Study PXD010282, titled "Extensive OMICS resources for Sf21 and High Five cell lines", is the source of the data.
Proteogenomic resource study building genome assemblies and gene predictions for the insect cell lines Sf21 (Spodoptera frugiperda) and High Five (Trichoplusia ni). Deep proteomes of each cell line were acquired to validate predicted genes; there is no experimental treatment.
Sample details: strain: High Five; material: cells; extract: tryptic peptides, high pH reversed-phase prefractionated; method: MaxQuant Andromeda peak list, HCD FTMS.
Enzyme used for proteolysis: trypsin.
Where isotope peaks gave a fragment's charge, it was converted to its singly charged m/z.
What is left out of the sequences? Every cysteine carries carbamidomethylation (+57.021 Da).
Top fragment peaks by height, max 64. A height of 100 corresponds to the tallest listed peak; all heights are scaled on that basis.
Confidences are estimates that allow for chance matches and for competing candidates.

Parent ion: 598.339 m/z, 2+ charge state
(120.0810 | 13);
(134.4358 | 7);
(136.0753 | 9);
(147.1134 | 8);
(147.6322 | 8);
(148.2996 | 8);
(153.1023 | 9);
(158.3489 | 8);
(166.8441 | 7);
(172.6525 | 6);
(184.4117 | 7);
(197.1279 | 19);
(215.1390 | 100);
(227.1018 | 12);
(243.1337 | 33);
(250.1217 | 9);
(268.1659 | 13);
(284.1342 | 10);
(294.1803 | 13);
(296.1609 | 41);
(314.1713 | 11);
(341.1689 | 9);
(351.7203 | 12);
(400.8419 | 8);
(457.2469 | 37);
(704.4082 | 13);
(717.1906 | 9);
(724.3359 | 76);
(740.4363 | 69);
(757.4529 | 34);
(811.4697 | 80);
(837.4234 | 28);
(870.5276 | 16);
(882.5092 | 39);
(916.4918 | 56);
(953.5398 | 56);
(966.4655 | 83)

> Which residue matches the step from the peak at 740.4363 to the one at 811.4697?
Delta = 71.0334; match: alanine (A) (residue mass 71.0371).

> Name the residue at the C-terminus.
K (lysine).

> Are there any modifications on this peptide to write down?
No modifications to list.

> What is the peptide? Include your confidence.
ELAAAGLLYFK
Confidence: 99%

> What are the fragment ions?
120.0810 -> imm(F), 136.0753 -> imm(Y), 147.1134 -> y1, 215.1390 -> a2, 243.1337 -> b2, 294.1803 -> y2, 296.1609 -> b3-H2O, 314.1713 -> b3, 457.2469 -> y3, 740.4363 -> y6, 811.4697 -> y7, 882.5092 -> y8, 953.5398 -> y9

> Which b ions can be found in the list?
b2 and b3.